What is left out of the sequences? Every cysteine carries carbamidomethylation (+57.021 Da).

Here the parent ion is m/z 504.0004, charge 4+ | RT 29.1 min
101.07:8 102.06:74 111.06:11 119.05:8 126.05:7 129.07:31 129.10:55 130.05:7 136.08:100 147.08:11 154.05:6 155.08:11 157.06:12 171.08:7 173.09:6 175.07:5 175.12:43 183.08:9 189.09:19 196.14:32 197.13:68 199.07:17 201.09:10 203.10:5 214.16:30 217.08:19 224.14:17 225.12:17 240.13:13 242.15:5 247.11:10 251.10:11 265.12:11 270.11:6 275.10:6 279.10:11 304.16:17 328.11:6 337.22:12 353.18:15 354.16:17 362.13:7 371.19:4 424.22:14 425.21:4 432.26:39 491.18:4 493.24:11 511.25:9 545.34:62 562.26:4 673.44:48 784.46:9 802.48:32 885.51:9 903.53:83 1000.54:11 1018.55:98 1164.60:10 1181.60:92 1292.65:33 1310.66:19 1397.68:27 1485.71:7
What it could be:
1) QIEASSSEYDTEKLKER 0.99
Calculated monoisotopic mass: 2011.9698 Da
Precursor error: +1.3 ppm
Share of listed intensity explained: 77%
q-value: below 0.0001
Protein: Chaperonin GroEL (groL, A0A0B7GQ81)
Measured neutral mass: 2011.972 Da
Peak identities: 101.07: a1, 102.06: imm(E), 136.08: imm(Y), 147.08: int SS-CO, 157.06: int SS-H2O, 173.09: int EA-CO, 175.07: int SS, 175.12: y1, 183.08: int EA-H2O, 189.09: int SE-CO, 199.07: int SE-H2O, 201.09: int EA, 214.16: a2, 217.08: int SE, 224.14: b2-H2O, 225.12: b2-NH3, 242.15: b2, 251.10: int YD-CO, 279.10: int YD, 304.16: y2, 337.22: y5(2+), 353.18: b3-H2O, 354.16: b3-NH3, 371.19: b3, 424.22: b4-H2O, 425.21: b4-NH3, 432.26: y3, 511.25: b5-H2O, 545.34: y4, 673.44: y5, 784.46: y6-H2O, 802.48: y6, 885.51: y7-H2O, 903.53: y7, 1000.54: y8-H2O, 1018.55: y8, 1164.60: y9-NH3, 1181.60: y9, 1292.65: y10-H2O, 1310.66: y10, 1397.68: y11

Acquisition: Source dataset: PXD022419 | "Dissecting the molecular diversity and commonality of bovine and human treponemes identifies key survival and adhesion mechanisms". The sample: material: cell pellet. Enzyme: trypsin. Analysis was carried out on Q Exactive.